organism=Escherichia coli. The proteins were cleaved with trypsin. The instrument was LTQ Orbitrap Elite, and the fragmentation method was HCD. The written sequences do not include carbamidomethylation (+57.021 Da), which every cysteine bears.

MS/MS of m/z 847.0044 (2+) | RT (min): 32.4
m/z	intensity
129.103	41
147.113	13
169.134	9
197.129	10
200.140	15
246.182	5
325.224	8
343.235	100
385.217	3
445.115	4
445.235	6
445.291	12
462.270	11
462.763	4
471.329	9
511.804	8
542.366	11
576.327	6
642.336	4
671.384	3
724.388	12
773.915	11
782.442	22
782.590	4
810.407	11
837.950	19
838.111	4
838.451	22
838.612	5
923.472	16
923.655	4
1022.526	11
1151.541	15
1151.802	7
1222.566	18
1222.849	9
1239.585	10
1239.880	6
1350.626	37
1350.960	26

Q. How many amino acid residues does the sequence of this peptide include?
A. It contains 16 residues.

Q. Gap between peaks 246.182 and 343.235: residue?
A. A gap of 97.053 fits proline (P), residue mass 97.053.

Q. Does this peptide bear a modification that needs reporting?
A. No reportable modification.

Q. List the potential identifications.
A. EVRVASPAIVEAKPVK
Conf.: confident, 99%
Lower-ranked matches: n/a

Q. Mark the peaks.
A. 343.235 y3, 129.103 y1-H2O, 147.113 y1, 542.366 y5, 462.270 b9 2+, 471.329 y4, 511.804 b10 2+, 325.224 y3-H2O, 576.327 b11 2+, 246.182 y2, 385.217 b3

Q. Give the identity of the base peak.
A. The m/z 343.235 peak is y3, meaning the last 3 residues (PVK), charge 1+.

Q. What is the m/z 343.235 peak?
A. The peak at m/z 343.235 is y3: the last 3 residues (PVK), charge 1+.

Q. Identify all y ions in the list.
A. y1, y2, y3, y4 and y5.

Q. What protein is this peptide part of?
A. Negative modulator of initiation of replication (seqA, P0AFY8), residues 48 to 63.